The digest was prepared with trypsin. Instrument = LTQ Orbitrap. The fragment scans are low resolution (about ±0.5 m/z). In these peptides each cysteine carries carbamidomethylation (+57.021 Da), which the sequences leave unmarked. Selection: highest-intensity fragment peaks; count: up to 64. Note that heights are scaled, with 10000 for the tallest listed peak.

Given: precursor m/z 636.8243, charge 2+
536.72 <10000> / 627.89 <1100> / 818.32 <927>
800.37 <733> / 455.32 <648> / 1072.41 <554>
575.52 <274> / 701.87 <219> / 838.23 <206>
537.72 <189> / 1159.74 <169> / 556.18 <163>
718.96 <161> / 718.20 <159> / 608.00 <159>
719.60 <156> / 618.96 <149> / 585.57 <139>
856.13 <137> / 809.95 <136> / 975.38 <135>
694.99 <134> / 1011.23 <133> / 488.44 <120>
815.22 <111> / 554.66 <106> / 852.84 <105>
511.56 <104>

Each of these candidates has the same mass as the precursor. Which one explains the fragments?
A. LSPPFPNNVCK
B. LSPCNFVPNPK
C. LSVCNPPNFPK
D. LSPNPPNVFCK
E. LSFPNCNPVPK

The answer is B.

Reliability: 0.99
Fragment annotation: y_9++ at 536.72, p-H2O++ at 627.89, b_7 at 818.32, b_7-H2O at 800.37, y_4 at 455.32, y_9 at 1072.41